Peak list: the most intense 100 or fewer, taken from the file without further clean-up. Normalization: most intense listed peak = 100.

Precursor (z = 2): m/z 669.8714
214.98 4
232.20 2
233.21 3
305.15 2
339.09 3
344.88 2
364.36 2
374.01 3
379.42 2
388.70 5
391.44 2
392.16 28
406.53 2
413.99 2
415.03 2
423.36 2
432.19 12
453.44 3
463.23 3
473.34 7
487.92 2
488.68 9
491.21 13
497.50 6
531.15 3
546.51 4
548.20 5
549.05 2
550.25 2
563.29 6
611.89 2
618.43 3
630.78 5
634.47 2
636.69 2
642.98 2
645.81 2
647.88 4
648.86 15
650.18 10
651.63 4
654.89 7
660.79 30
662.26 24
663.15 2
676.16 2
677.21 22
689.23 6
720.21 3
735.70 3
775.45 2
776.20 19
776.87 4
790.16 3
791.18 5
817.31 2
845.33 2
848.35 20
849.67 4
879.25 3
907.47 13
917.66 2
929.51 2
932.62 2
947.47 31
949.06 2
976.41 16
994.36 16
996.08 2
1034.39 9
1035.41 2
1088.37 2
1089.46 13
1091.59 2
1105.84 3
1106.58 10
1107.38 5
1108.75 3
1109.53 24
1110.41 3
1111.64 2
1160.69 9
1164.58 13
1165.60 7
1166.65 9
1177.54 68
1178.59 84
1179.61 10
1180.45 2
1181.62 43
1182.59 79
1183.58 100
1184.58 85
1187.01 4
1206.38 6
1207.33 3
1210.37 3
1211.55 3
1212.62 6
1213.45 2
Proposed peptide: [iTRAQ8plex]-SVGEVMSIGR (confident, 99%)
PTMs: an iTRAQ 8-plex tag on the N-terminus; Molecular formula: C49[13C]7H99N16[15N]O18S; Error: +0.2 ppm; Backbone bonds with an ion: 9 of 9; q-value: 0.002; Source protein: Multifunctional protein URA2 (URA2, P07259); Neutral mass: 1337.728 Da; Order not shown by the fragments: none
Assigned peaks:
214.98: y2-17
232.20: y2
392.16: b1
432.19: y4
463.23: a2
473.34: b2-18
491.21: b2
548.20: b3
549.05: b3 M+1
563.29: y5
660.79: p-18^2
662.26: y6
663.15: y6 M+1
677.21: b4
848.35: y8
907.47: b6
947.47: y9
976.41: b7-18
994.36: b7
1089.46: b8-18
1164.58: b9
1165.60: b9 M+1

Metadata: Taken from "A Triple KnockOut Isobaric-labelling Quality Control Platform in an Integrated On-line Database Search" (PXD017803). Sample species: Saccharomyces cerevisiae. Peptides were produced with trypsin as the protease. The experiment used CID for fragmentation. The fragment scans are low resolution (about ±0.5 m/z).